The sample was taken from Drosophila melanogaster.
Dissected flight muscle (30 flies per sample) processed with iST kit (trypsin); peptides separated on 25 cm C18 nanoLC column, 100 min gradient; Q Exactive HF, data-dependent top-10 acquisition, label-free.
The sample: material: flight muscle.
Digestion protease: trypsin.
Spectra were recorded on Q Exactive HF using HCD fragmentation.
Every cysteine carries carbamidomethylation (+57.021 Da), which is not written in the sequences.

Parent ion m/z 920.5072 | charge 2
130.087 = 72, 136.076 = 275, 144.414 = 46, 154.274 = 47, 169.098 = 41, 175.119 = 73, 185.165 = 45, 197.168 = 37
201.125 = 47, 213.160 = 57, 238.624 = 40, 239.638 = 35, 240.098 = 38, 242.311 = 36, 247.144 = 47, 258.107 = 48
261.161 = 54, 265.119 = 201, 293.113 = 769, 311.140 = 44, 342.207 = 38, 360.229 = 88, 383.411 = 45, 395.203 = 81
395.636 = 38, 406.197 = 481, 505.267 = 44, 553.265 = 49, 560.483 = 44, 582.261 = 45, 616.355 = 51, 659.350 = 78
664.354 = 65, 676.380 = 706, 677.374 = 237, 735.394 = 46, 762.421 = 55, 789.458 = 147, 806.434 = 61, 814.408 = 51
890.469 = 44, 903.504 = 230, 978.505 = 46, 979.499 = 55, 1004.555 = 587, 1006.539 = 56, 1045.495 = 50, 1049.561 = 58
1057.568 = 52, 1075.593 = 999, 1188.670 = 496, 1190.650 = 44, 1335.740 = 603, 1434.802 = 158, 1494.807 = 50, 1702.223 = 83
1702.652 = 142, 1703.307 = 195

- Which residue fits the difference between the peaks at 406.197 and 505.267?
  They sit 99.070 apart, and that matches valine (V) (residue mass 99.068).

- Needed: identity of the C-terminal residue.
  It is arginine (R).

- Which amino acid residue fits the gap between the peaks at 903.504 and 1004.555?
  The spacing comes out at 101.051. That corresponds to threonine (T), residue mass 101.048.

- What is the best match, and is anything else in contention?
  {"YEIVFLATNIPALGYR": "99%"}

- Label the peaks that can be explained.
  175.12 is y1, 395.20 is y3, 676.38 is y6, 789.46 is y7, 903.50 is y8, 1004.56 is y9, 1075.59 is y10, 1188.67 is y11, 1335.74 is y12, 1434.80 is y13, 293.11 is b2, 406.20 is b3, 505.27 is b4, 659.35 is y6-NH3, 1057.57 is y10-H2O, 265.12 is a2, 169.10 is internal-PA, 185.17 is internal-IV-CO, 213.16 is internal-IV, 247.14 is internal-VF, 261.16 is internal-FL, 360.23 is internal-IVF, 136.08 is immonium Y

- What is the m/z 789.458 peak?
  Ion: y7. m/z: 789.458. Corresponds to the last 7 residues (IPALGYR), charge 1+.

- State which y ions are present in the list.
  y1, y3, y6, y7, y8, y9, y10, y11, y12 and y13.